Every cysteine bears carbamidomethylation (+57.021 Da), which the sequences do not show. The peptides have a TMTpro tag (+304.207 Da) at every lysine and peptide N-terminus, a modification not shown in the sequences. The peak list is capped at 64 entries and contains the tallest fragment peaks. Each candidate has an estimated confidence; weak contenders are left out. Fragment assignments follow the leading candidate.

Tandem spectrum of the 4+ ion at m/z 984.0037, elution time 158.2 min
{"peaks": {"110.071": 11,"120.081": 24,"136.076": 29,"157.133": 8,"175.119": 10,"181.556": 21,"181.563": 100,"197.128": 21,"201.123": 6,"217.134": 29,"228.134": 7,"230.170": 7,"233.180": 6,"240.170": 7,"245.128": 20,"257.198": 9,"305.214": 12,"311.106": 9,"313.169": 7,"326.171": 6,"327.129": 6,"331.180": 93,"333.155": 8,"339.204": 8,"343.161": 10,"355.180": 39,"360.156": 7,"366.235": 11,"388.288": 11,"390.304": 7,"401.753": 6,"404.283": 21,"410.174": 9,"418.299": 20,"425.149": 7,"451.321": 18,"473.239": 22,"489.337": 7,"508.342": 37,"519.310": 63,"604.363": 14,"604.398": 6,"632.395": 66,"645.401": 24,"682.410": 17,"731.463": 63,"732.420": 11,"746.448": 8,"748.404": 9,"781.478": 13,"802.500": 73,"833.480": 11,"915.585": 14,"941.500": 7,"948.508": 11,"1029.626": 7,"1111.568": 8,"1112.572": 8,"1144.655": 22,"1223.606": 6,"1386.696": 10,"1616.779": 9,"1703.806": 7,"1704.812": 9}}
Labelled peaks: 110.07 (H immonium); 120.08 (F immonium); 136.08 (Y immonium); 217.13 (int. PF-CO); 228.13 (int. IN); 245.13 (int. PF); 305.21 (whole tag); 311.11 (int. YM(+15.99)); 327.13 (int. NDP); 343.16 (int. IND); 360.16 (int. DPF); 404.28 (b1); 410.17 (int. VYM(+15.99)); 451.32 (y1); 473.24 (int. DPFI); 508.34 (y2); 519.31 (b2); 604.40 (a3); 632.40 (b3); 645.40 (y3); 731.46 (b4); 746.45 (y4); 802.50 (b5); 833.48 (y5); 915.59 (b6); 948.51 (y6); 1029.63 (b7); 1111.57 (y7); 1112.57 (y7 iso1); 1144.66 (b8); 1386.70 (y9); 1704.81 (b26-NH3++)
Call: VDIVAINDPFIDLNYMVYM(+15.99)FQYDSTHGK (toss-up, 55%) / VDIVAINDPFIDLNYM(+15.99)VYMFQYDSTHGK (toss-up, 45%)
The peaks do not settle the modification site.
From protein: Glyceraldehyde-3-phosphate dehydrogenase (GAPDH, P04406)
Position in protein: 28-55
Protein's organism: Homo sapiens
Precursor neutral mass: 3931.986 Da

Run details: Sample organism: Homo sapiens. Experimental condition: strain: HEK293T; material: cell lysate; extract: DBIA-labelled cysteine peptides, streptavidin enrichment. Digestion of the proteins employed trypsin. The instrument in this experiment was Orbitrap Eclipse; ions were fragmented by HCD.